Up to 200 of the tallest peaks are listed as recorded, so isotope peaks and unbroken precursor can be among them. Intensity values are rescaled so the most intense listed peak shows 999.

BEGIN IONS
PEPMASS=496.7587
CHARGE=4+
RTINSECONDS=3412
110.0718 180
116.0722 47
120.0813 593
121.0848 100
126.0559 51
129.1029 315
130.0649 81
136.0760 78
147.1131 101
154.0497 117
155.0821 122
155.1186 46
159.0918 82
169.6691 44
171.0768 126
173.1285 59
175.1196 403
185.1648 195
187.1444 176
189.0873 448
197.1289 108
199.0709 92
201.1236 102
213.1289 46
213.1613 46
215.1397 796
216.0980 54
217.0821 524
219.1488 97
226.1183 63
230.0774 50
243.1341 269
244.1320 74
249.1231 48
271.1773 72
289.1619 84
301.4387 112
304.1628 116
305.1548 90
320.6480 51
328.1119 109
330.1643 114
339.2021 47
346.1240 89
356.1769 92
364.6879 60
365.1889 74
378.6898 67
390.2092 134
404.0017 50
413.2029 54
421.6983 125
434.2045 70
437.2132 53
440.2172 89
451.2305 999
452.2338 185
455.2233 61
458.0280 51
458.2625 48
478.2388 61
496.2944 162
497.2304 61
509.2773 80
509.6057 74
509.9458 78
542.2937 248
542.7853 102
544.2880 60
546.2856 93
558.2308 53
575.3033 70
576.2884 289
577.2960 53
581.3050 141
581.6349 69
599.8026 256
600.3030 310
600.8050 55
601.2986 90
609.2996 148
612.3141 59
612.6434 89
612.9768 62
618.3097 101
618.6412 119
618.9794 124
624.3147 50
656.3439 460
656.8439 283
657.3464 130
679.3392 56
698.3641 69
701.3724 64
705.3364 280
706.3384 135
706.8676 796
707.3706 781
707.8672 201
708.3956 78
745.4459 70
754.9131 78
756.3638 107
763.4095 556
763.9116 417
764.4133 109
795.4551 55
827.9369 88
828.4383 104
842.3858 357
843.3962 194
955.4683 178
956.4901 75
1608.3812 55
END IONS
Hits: {"LESELTIDKLHEWTNR": "almost certain"}
PTMs: none | Theoretical neutral mass: 1983.0062 Da | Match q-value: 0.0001 | Source protein: Leukocyte elastase inhibitor isoform X1 (serpinb1, A0AC58I2K6) | Residues whose order the peaks leave open: none
Peak labels: a2 at 215.14, y11^2+ at 706.87, y11^2+ iso1 at 707.37, y12^2+ at 763.41, internal-ES at 217.08, y10^2+ at 656.34, internal-ES-CO at 189.09, y12^2+ iso1 at 763.91, y1 at 175.12, y6 at 842.39, y9^2+ iso1 at 600.30, y4 at 576.29, y10^2+ iso1 at 656.84, y5 at 705.34, b2 at 243.13, y9^2+ at 599.80, y8^2+ at 542.29, y11^2+ iso2 at 707.87, y6 iso1 at 843.40, imm(H) at 110.07, y7 at 955.47, y14^3+ at 581.31, y5 iso1 at 706.34, y3 at 390.21, y10^2+ iso2 at 657.35, y6^2+ at 421.70, b3 at 330.16, internal-ESE-H2O at 328.11, y12^2+ iso2 at 764.41, y13^2+ iso1 at 828.44, internal-ES-H2O at 199.07, internal-ESE at 346.12, y13^2+ at 827.94, y2 at 289.16, imm(W) at 159.09, y12^3+ at 509.28, y11-NH3^2+ at 698.36, y14^3+ iso1 at 581.63, y7^2+ at 478.24, y9^2+ iso2 at 600.81, internal-TN at 216.10, y4 iso1 at 577.30, y15^3+ at 624.31, internal-TIDK at 458.26

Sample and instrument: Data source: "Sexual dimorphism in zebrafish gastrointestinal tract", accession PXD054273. The sample was prepared from Danio rerio. Sample details: material: gastrointestinal tract. Digestion was done with trypsin. Data were collected with HCD fragmentation on Q Exactive HF.